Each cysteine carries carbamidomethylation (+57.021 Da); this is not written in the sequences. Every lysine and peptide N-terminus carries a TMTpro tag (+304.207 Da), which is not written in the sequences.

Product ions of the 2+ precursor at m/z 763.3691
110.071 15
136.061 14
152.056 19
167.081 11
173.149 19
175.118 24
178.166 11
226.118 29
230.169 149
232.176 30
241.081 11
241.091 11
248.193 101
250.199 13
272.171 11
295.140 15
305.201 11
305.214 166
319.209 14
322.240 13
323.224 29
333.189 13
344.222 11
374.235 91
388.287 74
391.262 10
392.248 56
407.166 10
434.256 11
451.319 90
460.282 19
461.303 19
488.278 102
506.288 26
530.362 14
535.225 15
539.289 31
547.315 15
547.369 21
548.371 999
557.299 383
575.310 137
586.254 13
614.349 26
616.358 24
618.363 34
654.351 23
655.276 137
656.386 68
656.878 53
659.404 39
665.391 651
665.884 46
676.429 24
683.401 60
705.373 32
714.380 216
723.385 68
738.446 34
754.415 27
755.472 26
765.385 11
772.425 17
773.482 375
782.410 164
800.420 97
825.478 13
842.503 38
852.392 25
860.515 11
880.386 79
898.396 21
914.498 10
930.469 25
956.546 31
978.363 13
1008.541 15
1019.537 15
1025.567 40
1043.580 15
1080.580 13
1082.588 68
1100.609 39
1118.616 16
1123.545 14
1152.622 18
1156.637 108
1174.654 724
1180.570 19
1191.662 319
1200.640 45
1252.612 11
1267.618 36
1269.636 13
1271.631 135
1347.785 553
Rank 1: S[+79.9663]NS[+79.9663]PQPK
Probability: 0.99
Mods: phosphorylation on S1 and phosphorylation on S3
Elemental formula: C47[13C]14H104N12[15N]4O24P2
Calculated monoisotopic mass: 1524.7236 Da
Matched intensity: 31%
Bond coverage: 5 of 6
Species: Mus musculus
Peak identities: tag ion = 305.214, y1 = 451.319, b2-H3PO4 = 488.278, y2-H2O = 530.362, y2 = 548.371, b2 = 586.254, b3-H3PO4 = 655.276, y3-NH3 = 659.404, y3 = 676.429, precursor-H3PO4^2 = 714.380, y4-H2O = 755.472, y4 = 773.482, y5-H3PO4 = 842.503, b5-H3PO4 = 880.386, y6-H3PO4 = 956.546, b5 = 978.363

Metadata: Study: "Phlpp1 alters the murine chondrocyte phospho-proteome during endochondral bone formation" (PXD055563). Sample origin: Mus musculus. Conditions of this sample: material: chondrocytes; extract: phosphopeptide enriched (Fe-NTA); fraction: 11. Cleavage enzyme: trypsin. The instrument in this experiment was Orbitrap Fusion Lumos.